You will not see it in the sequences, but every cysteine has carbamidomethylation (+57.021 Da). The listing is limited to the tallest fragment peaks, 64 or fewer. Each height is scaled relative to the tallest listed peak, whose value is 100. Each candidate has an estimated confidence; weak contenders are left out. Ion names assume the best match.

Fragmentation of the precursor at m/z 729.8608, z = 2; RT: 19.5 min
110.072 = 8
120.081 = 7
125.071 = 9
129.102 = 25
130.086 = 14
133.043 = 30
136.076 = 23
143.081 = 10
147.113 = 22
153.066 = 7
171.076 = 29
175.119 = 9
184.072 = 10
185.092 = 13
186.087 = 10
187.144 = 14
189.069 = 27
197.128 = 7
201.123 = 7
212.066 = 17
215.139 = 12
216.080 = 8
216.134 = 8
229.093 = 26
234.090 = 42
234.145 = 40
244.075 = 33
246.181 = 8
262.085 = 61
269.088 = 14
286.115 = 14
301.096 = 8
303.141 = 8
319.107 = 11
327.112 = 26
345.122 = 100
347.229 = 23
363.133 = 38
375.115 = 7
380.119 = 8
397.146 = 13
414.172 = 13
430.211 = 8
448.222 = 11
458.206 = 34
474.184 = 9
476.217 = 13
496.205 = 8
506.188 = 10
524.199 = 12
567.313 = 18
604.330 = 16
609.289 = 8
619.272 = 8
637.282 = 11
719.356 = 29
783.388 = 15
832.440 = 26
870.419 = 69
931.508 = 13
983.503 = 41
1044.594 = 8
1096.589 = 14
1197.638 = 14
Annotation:
147.11 y(1)
234.15 y(2)
347.23 y(3)
567.31 y(5)
783.39 y(7)
870.42 y(8)
983.50 y(9)
1096.59 y(10)
1197.64 y(11)
262.09 b(2)
363.13 b(3)
476.22 b(4)
129.10 y(1)-H2O
130.09 y(1)-NH3
216.13 y(2)-H2O
244.08 b(2)-H2O
345.12 b(3)-H2O
458.21 b(4)-H2O
133.04 a(1)
234.09 a(2)
448.22 a(4)
187.14 TL-CO internal
197.13 TL-H2O internal
201.12 IS internal
215.14 TL internal
136.08 Imm-Y
Sequence: CTTLISSEGYISK, probability 99%
Elemental formula: C62H103N15O23S

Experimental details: Digest: trypsin. Instrument and fragmentation method: Q Exactive, HCD.